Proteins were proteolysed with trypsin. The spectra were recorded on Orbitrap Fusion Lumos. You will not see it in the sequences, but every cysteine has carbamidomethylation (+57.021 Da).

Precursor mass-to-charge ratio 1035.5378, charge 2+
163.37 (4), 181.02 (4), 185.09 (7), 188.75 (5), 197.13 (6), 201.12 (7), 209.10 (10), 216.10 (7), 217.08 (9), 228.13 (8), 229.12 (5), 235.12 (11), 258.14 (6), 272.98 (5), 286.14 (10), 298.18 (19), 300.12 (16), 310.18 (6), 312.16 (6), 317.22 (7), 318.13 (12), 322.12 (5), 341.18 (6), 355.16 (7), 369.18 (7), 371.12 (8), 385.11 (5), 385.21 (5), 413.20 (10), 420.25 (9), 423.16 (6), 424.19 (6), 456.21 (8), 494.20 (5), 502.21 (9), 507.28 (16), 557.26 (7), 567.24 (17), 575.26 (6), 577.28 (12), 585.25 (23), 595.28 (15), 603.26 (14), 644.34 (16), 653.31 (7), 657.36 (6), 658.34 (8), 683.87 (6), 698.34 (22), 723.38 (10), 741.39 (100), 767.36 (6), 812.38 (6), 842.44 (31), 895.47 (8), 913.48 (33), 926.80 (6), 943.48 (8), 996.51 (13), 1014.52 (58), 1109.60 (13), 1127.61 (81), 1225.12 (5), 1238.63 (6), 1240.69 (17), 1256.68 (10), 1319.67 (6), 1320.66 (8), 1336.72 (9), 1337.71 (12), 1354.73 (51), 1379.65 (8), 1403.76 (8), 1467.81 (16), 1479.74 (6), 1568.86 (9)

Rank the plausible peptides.
* N(+0.98)GISETINILTATPHSSSVK (confidence 98%)

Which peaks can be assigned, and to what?
201.12 int IS, 217.08 int SE, 228.13 int IN, 235.12 int PH, 258.14 a3, 286.14 b3, 300.12 int SET-H2O, 318.13 int SET, 355.16 b4-H2O, 420.25 y4, 502.21 b5, 507.28 y5, 575.26 a6, 585.25 b6-H2O, 595.28 int PHSSSV, 603.26 b6, 644.34 y6, 698.34 b7-H2O, 723.38 y7-H2O, 741.39 y7, 812.38 b8-H2O, 842.44 y8, 895.47 y9-H2O, 913.48 y9, 943.48 b9, 996.51 y10-H2O, 1014.52 y10, 1109.60 y11-H2O, 1127.61 y11, 1240.69 y12, 1336.72 y13-H2O, 1337.71 y13-NH3, 1354.73 y13, 1467.81 y14, 1568.86 y15

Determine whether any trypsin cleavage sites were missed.
No, none.